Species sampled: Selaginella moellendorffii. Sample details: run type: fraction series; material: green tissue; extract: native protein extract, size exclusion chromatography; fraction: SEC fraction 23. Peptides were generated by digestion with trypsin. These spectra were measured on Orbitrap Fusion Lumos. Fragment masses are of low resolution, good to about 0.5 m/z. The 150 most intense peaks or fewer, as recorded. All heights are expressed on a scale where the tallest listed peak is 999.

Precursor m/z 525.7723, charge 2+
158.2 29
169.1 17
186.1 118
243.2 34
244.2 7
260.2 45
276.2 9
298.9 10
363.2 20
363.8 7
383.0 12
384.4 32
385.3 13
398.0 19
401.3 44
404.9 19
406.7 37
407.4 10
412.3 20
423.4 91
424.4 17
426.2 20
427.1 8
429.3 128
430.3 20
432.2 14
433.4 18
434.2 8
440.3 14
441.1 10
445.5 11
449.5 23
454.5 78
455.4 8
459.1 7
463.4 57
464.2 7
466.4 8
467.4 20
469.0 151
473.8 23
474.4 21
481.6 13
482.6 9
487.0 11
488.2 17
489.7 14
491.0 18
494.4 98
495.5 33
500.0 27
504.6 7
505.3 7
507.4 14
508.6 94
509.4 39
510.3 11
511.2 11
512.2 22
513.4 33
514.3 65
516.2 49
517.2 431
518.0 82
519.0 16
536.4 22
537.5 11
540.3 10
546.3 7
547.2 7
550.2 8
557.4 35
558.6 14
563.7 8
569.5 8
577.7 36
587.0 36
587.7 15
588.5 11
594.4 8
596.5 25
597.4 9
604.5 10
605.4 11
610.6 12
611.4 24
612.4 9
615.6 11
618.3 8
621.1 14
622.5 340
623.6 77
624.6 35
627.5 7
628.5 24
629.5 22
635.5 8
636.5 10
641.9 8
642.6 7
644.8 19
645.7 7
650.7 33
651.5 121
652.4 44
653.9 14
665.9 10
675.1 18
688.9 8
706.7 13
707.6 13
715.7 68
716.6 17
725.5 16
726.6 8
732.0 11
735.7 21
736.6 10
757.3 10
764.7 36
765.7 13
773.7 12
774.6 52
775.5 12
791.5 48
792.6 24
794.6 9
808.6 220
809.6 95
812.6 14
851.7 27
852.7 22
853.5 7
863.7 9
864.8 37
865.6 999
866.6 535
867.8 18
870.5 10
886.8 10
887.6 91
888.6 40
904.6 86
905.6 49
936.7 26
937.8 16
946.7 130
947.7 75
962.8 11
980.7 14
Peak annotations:
- 423.4: y3
- 494.4: y4
- 622.5: y5
- 808.6: y6
- 865.6: y7
- 936.7: y8
- 469.0: y8²⁺
- 186.1: b2
- 243.2: b3
- 429.3: b4
- 557.4: b5
- 628.5: b6
- 904.6: b8
- 412.3: b4-NH3
- 611.4: b6-NH3
- 774.6: b7-NH3
- 887.6: b8-NH3
- 158.2: a2
- 401.3: a4
- 517.2: precursor-H2O²⁺
- 424.4: y3+i
- 430.3: b4+i
- 495.5: y4+i
- 558.6: b5+i
- 612.4: b6-NH3+i
- 623.6: y5+i
- 775.5: b7-NH3+i
- 809.6: y6+i
- 866.6: y7+i
- 888.6: b8-NH3+i
- 905.6: b8+i
- 937.8: y8+i
Leading candidate: NAGWQAYLK (high)
Mods: none
Precursor error: +0.6 ppm
Share of listed intensity explained: 61%
Bond coverage: 7 of 8
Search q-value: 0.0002